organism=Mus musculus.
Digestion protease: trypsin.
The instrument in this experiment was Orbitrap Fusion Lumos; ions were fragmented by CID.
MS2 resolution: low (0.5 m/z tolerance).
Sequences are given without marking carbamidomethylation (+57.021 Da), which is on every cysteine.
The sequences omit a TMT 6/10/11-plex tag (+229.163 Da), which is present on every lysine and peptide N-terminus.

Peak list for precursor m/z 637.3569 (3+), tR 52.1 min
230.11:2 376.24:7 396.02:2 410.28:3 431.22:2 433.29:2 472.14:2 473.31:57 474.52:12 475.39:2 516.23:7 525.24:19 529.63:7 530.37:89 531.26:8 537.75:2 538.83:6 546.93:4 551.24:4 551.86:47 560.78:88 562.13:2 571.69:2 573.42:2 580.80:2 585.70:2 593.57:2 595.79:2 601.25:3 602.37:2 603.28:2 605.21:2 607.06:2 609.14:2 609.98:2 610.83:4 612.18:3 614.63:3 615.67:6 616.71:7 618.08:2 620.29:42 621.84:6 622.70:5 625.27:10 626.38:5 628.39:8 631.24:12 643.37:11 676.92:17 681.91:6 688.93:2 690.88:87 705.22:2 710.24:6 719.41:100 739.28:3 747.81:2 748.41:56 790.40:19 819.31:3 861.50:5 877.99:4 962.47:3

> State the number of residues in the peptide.
13 residues.

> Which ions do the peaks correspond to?
y1 = 376.24; y2 = 473.31; y3 = 530.37; y4 = 643.37; y5 = 790.40; y6 = 861.50; y6 2+ = 431.22; y7 = 962.47; b5 = 819.31; b7 2+ = 525.24; b8 2+ = 560.78; b10 2+ = 690.88; b11 2+ = 719.41; b8-H2O 2+ = 551.86; b9-H2O 2+ = 625.27; p-H2O 3+ = 631.24; y3 isotope = 531.26

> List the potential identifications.
FFGTHETAFLGPK 99%

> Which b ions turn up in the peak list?
b5, b7, b8, b10 and b11.

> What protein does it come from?
PC4 and SFRS1-interacting protein (Psip1, Q99JF8), residues 44 to 56 (other genes whose proteins hold it: 3).

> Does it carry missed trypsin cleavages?
None present.